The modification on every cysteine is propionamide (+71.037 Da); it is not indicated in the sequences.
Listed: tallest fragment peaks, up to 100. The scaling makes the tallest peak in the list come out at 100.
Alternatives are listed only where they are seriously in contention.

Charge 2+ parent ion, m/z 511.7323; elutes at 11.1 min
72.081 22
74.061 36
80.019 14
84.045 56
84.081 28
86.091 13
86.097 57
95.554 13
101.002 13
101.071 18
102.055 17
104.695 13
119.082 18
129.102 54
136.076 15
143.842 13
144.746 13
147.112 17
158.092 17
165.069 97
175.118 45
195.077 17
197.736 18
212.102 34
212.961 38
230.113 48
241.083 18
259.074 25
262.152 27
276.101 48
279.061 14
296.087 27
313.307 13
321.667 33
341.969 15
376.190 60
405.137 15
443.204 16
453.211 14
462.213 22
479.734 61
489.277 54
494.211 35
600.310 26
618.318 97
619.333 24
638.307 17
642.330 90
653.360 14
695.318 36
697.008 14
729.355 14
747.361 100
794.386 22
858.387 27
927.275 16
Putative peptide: M[Oxidation]QEELNSR
Posterior probability: 99%
Modifications: oxidation on M1
Calculated monoisotopic mass: 1021.4499 Da
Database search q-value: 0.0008
From protein: Microtubule actin crosslinking factor 1 (MACF1, A0AAA9T0L5)
Species: Bos taurus
Precursor neutral mass: 1021.450 Da
Order not shown by the fragments: M1-Q2
Peak assignments: 84.045 -> imm(E-18), 86.097 -> imm(L/I), 101.071 -> imm(Q), 102.055 -> imm(E), 158.092 -> y1-17, 175.118 -> y1, 212.102 -> b2-64, 259.074 -> b2-17, 262.152 -> y2, 276.101 -> b2, 376.190 -> y3, 479.734 -> parent-64^2, 489.277 -> y4, 600.310 -> y5-18, 618.318 -> y5, 729.355 -> y6-18, 747.361 -> y6, 858.387 -> y7-17

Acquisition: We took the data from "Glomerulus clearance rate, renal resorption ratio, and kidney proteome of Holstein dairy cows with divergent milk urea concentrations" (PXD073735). This one is from Bos taurus. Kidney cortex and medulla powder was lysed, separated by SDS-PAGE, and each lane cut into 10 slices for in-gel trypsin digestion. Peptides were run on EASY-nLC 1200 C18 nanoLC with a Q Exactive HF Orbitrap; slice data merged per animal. Sample details: strain: German Holstein; material: kidney cortex and medulla; medium: total mixed ration, 15% crude protein. The sample was digested using trypsin. Instrument | Q Exactive HF.